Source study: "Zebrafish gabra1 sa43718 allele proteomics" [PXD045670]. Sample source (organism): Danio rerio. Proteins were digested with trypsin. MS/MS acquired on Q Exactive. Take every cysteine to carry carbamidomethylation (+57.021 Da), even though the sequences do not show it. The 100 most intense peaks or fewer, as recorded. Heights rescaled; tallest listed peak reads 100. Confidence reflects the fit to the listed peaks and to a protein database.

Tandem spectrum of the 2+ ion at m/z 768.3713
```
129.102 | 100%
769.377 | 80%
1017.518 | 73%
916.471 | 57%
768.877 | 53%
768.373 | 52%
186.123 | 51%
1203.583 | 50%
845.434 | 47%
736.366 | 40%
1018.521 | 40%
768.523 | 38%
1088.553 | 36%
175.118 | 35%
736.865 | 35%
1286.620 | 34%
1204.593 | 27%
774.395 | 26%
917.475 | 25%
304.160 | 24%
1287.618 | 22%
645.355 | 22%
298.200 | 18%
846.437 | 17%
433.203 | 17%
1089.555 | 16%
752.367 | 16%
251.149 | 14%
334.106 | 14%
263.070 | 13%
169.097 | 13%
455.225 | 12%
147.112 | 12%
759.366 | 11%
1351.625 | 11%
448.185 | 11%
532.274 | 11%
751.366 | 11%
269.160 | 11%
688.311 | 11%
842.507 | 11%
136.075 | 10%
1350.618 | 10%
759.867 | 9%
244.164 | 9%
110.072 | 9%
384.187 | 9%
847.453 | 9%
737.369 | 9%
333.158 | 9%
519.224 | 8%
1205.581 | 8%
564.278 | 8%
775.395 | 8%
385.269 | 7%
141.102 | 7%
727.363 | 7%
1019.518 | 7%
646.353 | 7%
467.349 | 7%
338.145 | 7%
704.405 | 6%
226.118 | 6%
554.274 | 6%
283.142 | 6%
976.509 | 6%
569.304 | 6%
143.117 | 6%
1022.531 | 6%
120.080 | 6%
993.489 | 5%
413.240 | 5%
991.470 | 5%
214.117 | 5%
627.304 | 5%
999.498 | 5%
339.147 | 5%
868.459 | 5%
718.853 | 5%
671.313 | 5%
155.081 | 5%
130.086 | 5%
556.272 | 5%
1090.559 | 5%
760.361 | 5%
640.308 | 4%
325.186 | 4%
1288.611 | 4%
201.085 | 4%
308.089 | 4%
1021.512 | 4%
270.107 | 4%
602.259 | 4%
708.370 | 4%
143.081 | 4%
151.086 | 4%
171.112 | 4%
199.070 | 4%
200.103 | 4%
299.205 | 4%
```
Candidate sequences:
1. GKM[Oxidation]DATAAELVEER (0.99)
PTMs: oxidation on M3
Chemical formula: C62H106N18O25S
Residues the ladder does not order: G1-K2
Matched peaks:
| m/z | ion |
|---|---|
| 175.118 | y1 |
| 304.160 | y2 |
| 433.203 | y3 |
| 532.274 | y4 |
| 645.355 | y5 |
| 774.395 | y6 |
| 845.434 | y7 |
| 916.471 | y8 |
| 1017.518 | y9 |
| 1088.553 | y10 |
| 1203.583 | y11 |
| 1350.618 | y12 |
| 186.123 | b2 |
| 333.158 | b3 |
| 448.185 | b4 |
| 519.224 | b5 |
| 1286.620 | y12-CH4SO |
| 169.097 | b2-NH3 |
| 269.160 | b3-CH4SO |
| 384.187 | b4-CH4SO |
| 455.225 | b5-CH4SO |
| 556.272 | b6-CH4SO |
| 602.259 | b6-H2O |
| 627.304 | b7-CH4SO |
| 736.366 | precursor-CH4SO²⁺ |
| 759.366 | precursor-H2O²⁺ |
| 768.373 | precursor²⁺ |
| 143.081 | AA internal |
| 201.085 | AE internal |
| 263.070 | M[Oxidation]D internal |
| 334.106 | M[Oxidation]DA internal |
| 413.240 | AELV internal |
| 646.353 | y5 isotope |
| 736.865 | precursor-CH4SO²⁺ isotope |
| 737.369 | precursor-CH4SO²⁺ 2nd isotope |
| 759.867 | precursor-H2O²⁺ isotope |
| 768.877 | precursor²⁺ isotope |
| 769.377 | precursor²⁺ 2nd isotope |
| 775.395 | y6 isotope |
| 846.437 | y7 isotope |
| 917.475 | y8 isotope |
| 1018.521 | y9 isotope |
| 1019.518 | y9 2nd isotope |
| 1089.555 | y10 isotope |
| 1090.559 | y10 2nd isotope |
| 1204.593 | y11 isotope |
| 1287.618 | y12-CH4SO isotope |
| 1288.611 | y12-CH4SO 2nd isotope |
| 1351.625 | y12 isotope |